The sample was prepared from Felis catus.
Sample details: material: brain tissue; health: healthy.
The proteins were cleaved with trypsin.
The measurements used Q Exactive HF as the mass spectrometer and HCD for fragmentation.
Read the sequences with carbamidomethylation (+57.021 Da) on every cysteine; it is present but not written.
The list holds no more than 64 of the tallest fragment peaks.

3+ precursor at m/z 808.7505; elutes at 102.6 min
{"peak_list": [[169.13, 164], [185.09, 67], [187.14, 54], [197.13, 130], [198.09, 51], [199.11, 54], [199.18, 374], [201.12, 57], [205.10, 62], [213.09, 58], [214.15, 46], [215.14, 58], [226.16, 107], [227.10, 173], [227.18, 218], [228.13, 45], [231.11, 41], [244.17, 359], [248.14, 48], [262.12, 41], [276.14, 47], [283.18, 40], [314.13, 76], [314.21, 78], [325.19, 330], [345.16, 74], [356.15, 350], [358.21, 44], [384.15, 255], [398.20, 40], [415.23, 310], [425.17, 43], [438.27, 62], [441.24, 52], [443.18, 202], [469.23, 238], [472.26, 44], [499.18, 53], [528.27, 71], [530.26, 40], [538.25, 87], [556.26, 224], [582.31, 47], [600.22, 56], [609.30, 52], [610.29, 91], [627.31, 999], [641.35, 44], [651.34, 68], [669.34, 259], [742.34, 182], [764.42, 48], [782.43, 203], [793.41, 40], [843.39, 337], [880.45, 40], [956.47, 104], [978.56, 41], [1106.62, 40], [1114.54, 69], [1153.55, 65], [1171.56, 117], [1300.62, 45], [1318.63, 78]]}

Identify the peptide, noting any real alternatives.
LISPEELPVQFGGTLTDPDGNPK
Est. probability: 0.99

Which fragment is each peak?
{"y6": 627.31, "a2": 199.18, "y2": 244.17, "PEE internal": 356.15, "y8": 843.39, "PVQ internal": 325.19, "y4": 415.23, "b6": 669.34, "PDGN internal": 384.15, "PEEL internal": 469.23, "b2": 227.18, "b7": 782.43, "SPEE internal": 443.18, "y7": 742.34, "PE internal": 227.10, "PV-CO internal": 169.13, "PV internal": 197.13, "y12": 1171.56, "y2-H2O": 226.16, "y9": 956.47, "y6-NH3": 610.29, "b3": 314.21, "y13": 1318.63, "y11": 1114.54, "b6-H2O": 651.34, "SP internal": 185.09, "y12-H2O": 1153.55, "LPVQ internal": 438.27, "FG internal": 205.10, "TL internal": 215.14, "DP internal": 213.09, "IS internal": 201.12, "TL-CO internal": 187.14, "PE-CO internal": 199.11, "y6-H2O": 609.30, "b7-H2O": 764.42, "QF-CO internal": 248.14, "QF internal": 276.14, "y13-H2O": 1300.62, "VQ internal": 228.13, "a6": 641.35, "PVQF internal": 472.26, "y3": 358.21, "b9": 978.56, "FGG internal": 262.12, "b10": 1106.62, "y5": 530.26, "y4-NH3": 398.20}

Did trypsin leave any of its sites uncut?
None present.

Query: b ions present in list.
b2, b3, b6, b7, b9 and b10.

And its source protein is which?
CRAL-TRIO domain-containing protein (SEC14L3, A0ABI8A7K4), residues 231 to 253.

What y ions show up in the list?
y2, y3, y4, y5, y6, y7, y8, y9, y11, y12 and y13.